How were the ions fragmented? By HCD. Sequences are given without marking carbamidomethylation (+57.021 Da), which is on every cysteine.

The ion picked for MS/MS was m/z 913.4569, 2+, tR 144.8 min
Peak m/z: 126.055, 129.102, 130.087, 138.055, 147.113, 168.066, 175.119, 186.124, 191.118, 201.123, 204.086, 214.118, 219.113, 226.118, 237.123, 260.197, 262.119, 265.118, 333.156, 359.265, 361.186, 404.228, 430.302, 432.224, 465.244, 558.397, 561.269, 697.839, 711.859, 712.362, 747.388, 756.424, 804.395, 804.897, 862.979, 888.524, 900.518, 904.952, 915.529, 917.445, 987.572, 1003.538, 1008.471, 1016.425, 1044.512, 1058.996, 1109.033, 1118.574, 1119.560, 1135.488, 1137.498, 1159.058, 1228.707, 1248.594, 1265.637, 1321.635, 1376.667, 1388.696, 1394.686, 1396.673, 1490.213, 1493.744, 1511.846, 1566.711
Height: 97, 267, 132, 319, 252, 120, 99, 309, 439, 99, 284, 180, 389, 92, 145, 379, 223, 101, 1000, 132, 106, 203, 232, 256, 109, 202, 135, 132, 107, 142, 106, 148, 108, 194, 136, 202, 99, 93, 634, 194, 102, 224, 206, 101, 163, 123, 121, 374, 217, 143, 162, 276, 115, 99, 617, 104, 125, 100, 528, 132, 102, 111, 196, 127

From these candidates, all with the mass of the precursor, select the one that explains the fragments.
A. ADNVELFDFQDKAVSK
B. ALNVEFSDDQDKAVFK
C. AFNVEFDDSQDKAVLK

Choice C (AFNVEFDDSQDKAVLK). Matched b and y fragment ions: 1 for A, 1 for B and 19 for C.

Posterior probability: 99%
Ions assigned: y1-H2O 129.102, y1-NH3 130.087, y1 147.113, internal-NV-CO 186.124, a2 191.118, internal-NV 214.118, b2 219.113, y2 260.197, internal-FN 262.119, b3 333.156, y3 359.265, internal-FNV 361.186, a4 404.228, y4 430.302, b4 432.224, y5 558.397, b5 561.269, y12++ 697.839, y13++ 747.388, y14++ 804.395, y14++ iso1 804.897, y8 888.524, parent-NH3++ 904.952, y9 1003.538, y10 1118.574, y11-NH3 1248.594, y11 1265.637, y12-H2O 1376.667, y12 1394.686, y13 1493.744, b14 1566.711